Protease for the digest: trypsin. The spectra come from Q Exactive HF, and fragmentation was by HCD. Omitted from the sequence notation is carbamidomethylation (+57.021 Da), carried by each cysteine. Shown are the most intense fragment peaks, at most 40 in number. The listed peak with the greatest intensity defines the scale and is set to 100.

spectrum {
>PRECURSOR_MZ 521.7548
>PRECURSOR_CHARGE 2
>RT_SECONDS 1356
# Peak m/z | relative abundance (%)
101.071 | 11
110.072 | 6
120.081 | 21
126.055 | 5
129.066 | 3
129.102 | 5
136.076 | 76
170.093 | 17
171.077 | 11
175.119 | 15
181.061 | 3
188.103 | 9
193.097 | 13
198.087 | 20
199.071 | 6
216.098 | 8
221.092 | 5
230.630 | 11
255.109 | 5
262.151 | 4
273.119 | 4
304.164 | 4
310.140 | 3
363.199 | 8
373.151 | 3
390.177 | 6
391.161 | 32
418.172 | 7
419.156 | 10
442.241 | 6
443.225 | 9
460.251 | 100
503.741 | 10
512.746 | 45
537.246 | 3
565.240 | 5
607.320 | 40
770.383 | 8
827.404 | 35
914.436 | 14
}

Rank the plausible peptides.
#1 QSGYFPTSR (almost certain)

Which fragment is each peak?
y4	460.251
immonium Y	136.076
precursor-H2O++	512.746
y5	607.320
y7	827.404
immonium F	120.081
b2-H2O	198.087
y1	175.119
y8	914.436
GY-CO internal	193.097
a1	101.071
y4++	230.630
b4-NH3	419.156
y4-NH3	443.225
a2	188.103
b2	216.098
y6	770.383
y3	363.199
b4-H2O	418.172
y4-H2O	442.241
b2-NH3	199.071
b5-H2O	565.240
GY internal	221.092
b3-H2O	255.109
y5++	304.164
y2	262.151
b3	273.119

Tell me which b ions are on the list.
b2 and b3.

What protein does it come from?
Glutenin (Glu1Bx6, A0A1B0Z3C8, Triticum aestivum), residues 454 to 462 (shared; other genes: 17).

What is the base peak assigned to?
Ion y4 is the peak at m/z 460.251: the last 4 residues (PTSR), charge 1+.